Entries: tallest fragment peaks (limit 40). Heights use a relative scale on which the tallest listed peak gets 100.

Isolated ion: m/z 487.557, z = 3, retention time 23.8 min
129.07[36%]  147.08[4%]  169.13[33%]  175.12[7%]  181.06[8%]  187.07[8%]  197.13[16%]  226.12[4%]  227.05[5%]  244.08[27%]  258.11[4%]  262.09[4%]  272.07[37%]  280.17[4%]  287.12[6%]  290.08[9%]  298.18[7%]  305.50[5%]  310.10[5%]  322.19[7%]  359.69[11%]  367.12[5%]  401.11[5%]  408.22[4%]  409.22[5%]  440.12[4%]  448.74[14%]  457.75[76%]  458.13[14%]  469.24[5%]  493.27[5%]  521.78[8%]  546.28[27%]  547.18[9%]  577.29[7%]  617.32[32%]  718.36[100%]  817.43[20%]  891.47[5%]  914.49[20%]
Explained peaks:
- 175.12: y1+ +R
- 322.19: y2+ +F
- 546.28: y4+ +SH
- 617.32: y5+ +A
- 718.36: y6+ +T
- 359.69: y6++
- 817.43: y7+ +V
- 409.22: y7++
- 914.49: y8+ +P
- 457.75: y8++
- 493.27: y9++ +A
- 521.78: y10++ +G
- 290.08: b2+ +EC(cam)
- 547.18: b5+ +Q(deam)GA
- 448.74: y8-H2O++
- 577.29: y11-H2O++
- 272.07: b2-H2O+
- 401.11: b3-H2O+
- 458.13: b4-H2O+
- 262.09: a2+
- 129.07: int. GA
- 169.13: int. PV-CO
- 187.07: int. Q(deam)G
- 197.13: int. PV
- 226.12: int. GAP
- 258.11: int. Q(deam)GA
- 280.17: int. PVT-H2O
- 298.18: int. PVT
Shortlist:
* EC(cam)Q(deam)GAPVTASHFR 0.99
Modified residues: carbamidomethylation on C2 and deamidation on Q3
Elemental formula: C61H93N19O21S
Cleavages seen: 10 of 12
Protein: Cartilage intermediate layer protein 2 (CILP2, Q8IUL8)
Residues: 886-898
Species: Homo sapiens
Observed mass: 1459.649 Da
Residues whose order the peaks leave open: E1-C2, S10-H11

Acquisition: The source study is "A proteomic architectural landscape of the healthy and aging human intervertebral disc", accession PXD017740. The sample was sourced from Homo sapiens. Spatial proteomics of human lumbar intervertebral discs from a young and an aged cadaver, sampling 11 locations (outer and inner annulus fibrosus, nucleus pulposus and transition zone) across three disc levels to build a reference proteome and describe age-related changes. Cleaved with trypsin. Run on Orbitrap Fusion Lumos, fragmented with HCD.